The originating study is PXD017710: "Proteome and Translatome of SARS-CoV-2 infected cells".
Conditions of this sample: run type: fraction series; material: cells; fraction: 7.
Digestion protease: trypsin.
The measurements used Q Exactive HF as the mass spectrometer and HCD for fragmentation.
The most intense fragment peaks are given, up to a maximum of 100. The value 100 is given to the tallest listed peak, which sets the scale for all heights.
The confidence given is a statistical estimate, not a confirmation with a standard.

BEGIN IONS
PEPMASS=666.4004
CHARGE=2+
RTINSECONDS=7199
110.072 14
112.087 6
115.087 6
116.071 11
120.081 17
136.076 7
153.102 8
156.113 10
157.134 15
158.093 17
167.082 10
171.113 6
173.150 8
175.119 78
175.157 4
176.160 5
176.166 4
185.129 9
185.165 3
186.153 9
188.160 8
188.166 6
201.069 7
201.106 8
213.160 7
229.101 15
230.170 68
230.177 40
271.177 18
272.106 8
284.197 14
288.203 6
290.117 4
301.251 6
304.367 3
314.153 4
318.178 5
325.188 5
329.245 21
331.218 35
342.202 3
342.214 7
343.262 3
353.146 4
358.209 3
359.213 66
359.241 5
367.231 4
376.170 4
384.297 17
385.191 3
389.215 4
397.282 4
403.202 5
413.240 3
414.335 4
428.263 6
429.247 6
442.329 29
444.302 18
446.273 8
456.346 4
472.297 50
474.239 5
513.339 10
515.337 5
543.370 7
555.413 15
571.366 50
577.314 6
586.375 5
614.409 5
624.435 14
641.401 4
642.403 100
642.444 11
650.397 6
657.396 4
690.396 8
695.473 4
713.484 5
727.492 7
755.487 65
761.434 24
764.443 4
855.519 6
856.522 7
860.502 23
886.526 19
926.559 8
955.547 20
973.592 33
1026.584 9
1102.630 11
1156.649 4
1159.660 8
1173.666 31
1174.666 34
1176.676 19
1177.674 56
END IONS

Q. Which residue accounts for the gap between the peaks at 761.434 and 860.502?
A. The residue mass of valine (V) is 99.068, which matches the gap of 99.068.

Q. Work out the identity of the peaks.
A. 175.119 is y1; 288.203 is y2; 359.241 is y3; 446.273 is y4; 577.314 is y5; 690.396 is y6; 761.434 is y7; 860.502 is y8; 973.592 is y9; 359.213 is b1; 472.297 is b2; 571.366 is b3; 642.403 is b4; 755.487 is b5; 886.526 is b6; 158.093 is y1-17; 271.177 is y2-17; 342.214 is y3-17; 428.263 is y4-18; 429.247 is y4-17; 955.547 is b7-18; 1026.584 is b8-18; 331.218 is a1; 444.302 is a2; 543.370 is a3; 614.409 is a4; 727.492 is a5; 657.396 is parent-18^2; 157.134 is int(AL-28); 171.113 is int(VA); 185.129 is int(AL); 185.165 is int(LV-28); 213.160 is int(LV); 272.106 is int(MSA-18); 284.197 is int(LVA); 290.117 is int(MSA); 397.282 is int(LVAL); 403.202 is int(ALMS); 112.087 is imm. R-17; 230.170 is whole tag

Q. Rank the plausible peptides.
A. [TMT6plex]-ELVALMSAIR
Match confidence: 99%

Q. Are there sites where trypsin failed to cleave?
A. No site was missed.